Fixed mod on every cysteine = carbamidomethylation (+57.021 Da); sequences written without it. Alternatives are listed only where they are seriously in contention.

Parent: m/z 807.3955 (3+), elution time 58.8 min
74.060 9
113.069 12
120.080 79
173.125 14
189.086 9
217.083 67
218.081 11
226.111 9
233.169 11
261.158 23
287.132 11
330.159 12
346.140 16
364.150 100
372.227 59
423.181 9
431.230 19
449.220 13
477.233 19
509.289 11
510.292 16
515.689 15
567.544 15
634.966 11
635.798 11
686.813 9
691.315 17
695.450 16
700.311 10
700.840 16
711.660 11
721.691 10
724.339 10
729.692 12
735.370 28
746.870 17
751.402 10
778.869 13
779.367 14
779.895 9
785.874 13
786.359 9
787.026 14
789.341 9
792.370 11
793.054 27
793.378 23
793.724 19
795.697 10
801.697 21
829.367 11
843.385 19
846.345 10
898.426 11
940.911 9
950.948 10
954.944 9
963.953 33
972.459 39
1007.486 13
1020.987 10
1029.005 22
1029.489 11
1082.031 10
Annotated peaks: y1 2+ 74.06, y4 372.23, y5 509.29, y7 751.40, y12 2+ 635.80, y15 2+ 778.87, y16 2+ 843.39, y18 2+ 972.46, y19 2+ 1029.01, b2 217.08, b3 364.15, b4 477.23, b6 735.37, y13-NH3 2+ 691.32, y15-CH4SO 2+ 746.87, y18-NH3 2+ 963.95, b3-H2O 346.14, a2 189.09, parent-NH3 3+ 801.70, int. FI 261.16, immonium F 120.08, y15 2+ isotope 779.37
Peptide: TDFISK[+43.0058]ESAQDGM[+15.9949]SIELHPGAK
Confidence in the match: uncertain, 40%
Other contenders: none

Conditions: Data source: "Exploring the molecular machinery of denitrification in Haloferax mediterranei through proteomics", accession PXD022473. The sample derives from Haloferax mediterranei ATCC 33500. The sample: strain: R-4 (ATCC 33500); material: membrane fraction (detergent micelles); genotype: wild type; treatment: anaerobic with 50 mM nitrate (denitrifying); time: 6 days anaerobic incubation; medium: 20% salt water with 0.5% yeast extract; extract: Triton X-100 solubilised membrane proteins; method: reversed-phase peptide LC, positive ESI QTOF, Auto MS/MS. Enzyme: trypsin. Fragment ions were generated by CID.